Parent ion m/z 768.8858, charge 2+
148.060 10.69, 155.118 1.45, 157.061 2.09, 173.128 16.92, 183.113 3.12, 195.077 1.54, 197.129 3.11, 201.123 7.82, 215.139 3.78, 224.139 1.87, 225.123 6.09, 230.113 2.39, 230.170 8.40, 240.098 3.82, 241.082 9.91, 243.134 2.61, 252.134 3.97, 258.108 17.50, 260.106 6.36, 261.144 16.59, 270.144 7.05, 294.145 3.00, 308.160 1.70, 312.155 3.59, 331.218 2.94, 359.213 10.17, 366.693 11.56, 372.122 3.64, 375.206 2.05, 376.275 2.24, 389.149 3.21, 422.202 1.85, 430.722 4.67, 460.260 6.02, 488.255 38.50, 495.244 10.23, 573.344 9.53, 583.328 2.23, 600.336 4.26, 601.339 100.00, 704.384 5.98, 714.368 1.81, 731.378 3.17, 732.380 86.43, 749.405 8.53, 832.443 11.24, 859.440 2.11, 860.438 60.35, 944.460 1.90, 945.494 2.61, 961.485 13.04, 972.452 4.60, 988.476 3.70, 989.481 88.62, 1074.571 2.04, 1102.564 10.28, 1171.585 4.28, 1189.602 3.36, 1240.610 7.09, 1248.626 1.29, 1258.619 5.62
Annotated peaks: 148.060: y1 +E, 261.144: y2 +L, 359.213: b1 +[TMT6plex]-E, 488.255: b2 +E, 601.339: b3 +L, 732.380: b4 +M, 860.438: b5 +Q, 989.481: b6 +E, 1102.564: b7 +L, 1189.602: b8 +S, 243.134: y2-H2O, 583.328: b3-H2O, 714.368: b4-H2O, 972.452: b6-NH3, 1171.585: b8-H2O, 1258.619: b9-H2O, 331.218: a1, 460.260: a2, 573.344: a3, 704.384: a4, 832.443: a5, 961.485: a6, 1074.571: a7, 173.128: internal LS-CO, 183.113: internal LS-H2O, 201.123: internal LS, 230.113: internal QE-CO, 240.098: internal QE-H2O, 258.108: internal QE, 260.106: internal MQ, 389.149: internal MQE, 230.170: cleaved tag
Assignment: [TMT6plex]-EELMQELSSLE
Match confidence: high
Modified residues: a TMT 6/10/11-plex tag on the N-terminus
Chemical formula: C62[13C]4H110N13[15N]O25S
Theoretical neutral mass: 1535.7592 Da
Precursor error: -1.4 ppm
Cleavages seen: 10 of 10
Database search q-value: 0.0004
Species: Homo sapiens

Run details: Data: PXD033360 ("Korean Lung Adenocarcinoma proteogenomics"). Taxonomy: Homo sapiens. Enzyme: trypsin. Fragment spectra were generated by HCD and measured on Q Exactive.